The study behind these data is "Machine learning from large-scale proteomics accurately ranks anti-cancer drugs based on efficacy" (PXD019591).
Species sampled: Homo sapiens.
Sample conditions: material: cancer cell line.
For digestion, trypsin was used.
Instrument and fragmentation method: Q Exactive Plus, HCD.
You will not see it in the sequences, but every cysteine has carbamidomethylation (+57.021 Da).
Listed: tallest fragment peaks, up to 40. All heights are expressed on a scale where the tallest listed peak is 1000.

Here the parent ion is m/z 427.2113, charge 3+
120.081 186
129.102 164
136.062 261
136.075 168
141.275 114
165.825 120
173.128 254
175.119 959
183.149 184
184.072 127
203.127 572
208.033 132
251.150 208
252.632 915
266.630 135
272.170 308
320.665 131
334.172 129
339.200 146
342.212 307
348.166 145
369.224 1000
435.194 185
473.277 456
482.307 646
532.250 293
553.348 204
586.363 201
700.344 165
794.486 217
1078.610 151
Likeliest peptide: HLDS(+79.97)PPAIPPR
Match probability: 99%
Modifications: phosphorylation on S4
Chemical formula: C54H87N16O18P
Mass error: -0.1 ppm
Explained intensity: 46%
Bonds covered: 6 of 10
Protein's organism: Homo sapiens
Precursor neutral mass: 1278.612 Da
Residues the ladder does not order: H1-L2, D3-P6
Assignments: 175.119 (y1+), 251.150 (b2+), 266.630 (b5-H3PO4++), 272.170 (y2+), 348.166 (b3-H2O+), 369.224 (y3+), 435.194 (b4-H3PO4+), 482.307 (y4+), 532.250 (b5-H3PO4+), 553.348 (y5+), 700.344 (b7-H3PO4+)